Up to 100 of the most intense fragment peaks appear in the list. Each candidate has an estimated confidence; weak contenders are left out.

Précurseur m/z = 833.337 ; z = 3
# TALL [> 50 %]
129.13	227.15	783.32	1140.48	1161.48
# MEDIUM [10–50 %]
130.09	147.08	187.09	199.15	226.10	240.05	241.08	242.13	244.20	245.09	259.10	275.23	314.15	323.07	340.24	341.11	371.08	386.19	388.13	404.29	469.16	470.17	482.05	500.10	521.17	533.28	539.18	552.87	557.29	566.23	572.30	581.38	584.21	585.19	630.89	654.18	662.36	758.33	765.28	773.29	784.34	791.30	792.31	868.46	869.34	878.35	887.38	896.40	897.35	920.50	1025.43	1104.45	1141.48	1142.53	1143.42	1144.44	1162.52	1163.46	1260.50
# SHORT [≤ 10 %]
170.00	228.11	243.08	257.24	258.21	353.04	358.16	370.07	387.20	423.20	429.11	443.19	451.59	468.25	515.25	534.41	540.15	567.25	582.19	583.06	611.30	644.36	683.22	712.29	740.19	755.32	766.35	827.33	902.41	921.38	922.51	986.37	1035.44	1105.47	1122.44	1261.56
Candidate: [-18.0106]-ESDDKPEIEDVGS[+79.9663]DEEEEEKK
Chance of being right: 0.99
Other candidates: none found
Theoretical neutral mass: 2496.9905 Da
Matched intensity: 55%
Source protein: Heat shock protein HSP 90-alpha (Hsp90aa1, P07901)
Protein's organism: Mus musculus
Observed mass: 2496.989 Da
Residues the ladder does not order: E1-S2, P6-E7, V11-D14
What each peak is: 129.13 is y1-18; 147.08 is y1; 199.15 is b2; 257.24 is y2-18; 258.21 is y2-17; 275.23 is y2; 314.15 is b3; 404.29 is y3; 429.11 is b4; 515.25 is y4-18; 533.28 is y4; 534.41 is y4+i; 539.18 is b5-18; 540.15 is b5-18+i; 557.29 is b5; 581.38 is y10-98^2; 611.30 is b11-18^2; 644.36 is y5-18; 662.36 is y5; 683.22 is b13-98^2; 755.32 is a7; 765.28 is b7-18; 783.32 is b7; 784.34 is b7+i; 791.30 is y6; 792.31 is y6+i; 827.33 is precursor-18^3; 868.46 is a8; 878.35 is b8-18; 896.40 is b8; 897.35 is b8+i; 902.41 is y7-18; 920.50 is y7; 921.38 is y7+i; 986.37 is y17-98^2; 1025.43 is b9; 1104.45 is y9-98; 1105.47 is y9-98+i; 1122.44 is b10-18; 1140.48 is b10; 1141.48 is b10+i; 1161.48 is y10-98; 1162.52 is y10-98+i

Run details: In terms of species, the sample is from Mus musculus. Mass spectrometer: Orbitrap Fusion Lumos. Low-resolution MS/MS; allow 0.5 m/z on fragment masses.